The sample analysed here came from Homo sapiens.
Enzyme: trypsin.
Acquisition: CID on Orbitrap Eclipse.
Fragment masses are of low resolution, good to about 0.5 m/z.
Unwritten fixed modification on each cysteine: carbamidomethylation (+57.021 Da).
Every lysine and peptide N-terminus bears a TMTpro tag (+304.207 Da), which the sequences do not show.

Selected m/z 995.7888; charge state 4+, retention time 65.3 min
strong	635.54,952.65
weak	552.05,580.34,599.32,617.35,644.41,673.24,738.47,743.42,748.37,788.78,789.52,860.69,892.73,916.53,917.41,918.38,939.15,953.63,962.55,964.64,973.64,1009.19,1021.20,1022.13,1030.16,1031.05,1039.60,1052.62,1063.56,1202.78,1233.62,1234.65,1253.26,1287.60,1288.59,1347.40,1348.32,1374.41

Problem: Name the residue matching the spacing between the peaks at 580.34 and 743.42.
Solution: Peak-to-peak difference 163.08; matches tyrosine (Y), residue mass 163.06.

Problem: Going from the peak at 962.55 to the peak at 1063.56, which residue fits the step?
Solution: Observed 101.01, residue mass 101.05, matched to threonine (T).

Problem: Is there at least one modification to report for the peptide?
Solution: The answer is no.

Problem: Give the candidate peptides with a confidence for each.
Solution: ATDGVTLTGINQTGDQSLPSKPSSVSSYEK
Est. probability: 99%

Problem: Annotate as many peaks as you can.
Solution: y2+ 580.34, y9++ 644.41, y3+ 743.42, b5+ 748.37, y10++ 860.69, y5+ 917.41, y5+ isotope 918.38, b16++ 939.15, y12++ 952.65, b7+ 962.55, b17-H2O++ 973.64, y13++ 1009.19, b18-H2O++ 1030.16, y14++ 1052.62, b8+ 1063.56, y17++ 1202.78, b10+ 1233.62, b10+ isotope 1234.65, y18++ 1253.26, y9+ 1287.60, y9+ isotope 1288.59, b21++ 1347.40, y20++ 1374.41

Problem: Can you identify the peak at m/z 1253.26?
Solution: The peak at m/z 1253.26 belongs to y18++, i.e. the last 18 residues (TGDQSLPSKPSSVSSYEK), charge 2+.

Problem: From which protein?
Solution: Isoform 2 of Protein kinase C and casein kinase substrate in neurons protein 2 (PACSIN2, Q9UNF0-2), residues 320 to 349.

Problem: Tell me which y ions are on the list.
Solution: y2, y3, y5, y9, y10, y12, y13, y14, y17, y18 and y20.

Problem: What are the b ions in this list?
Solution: b5, b7, b8, b10, b16 and b21.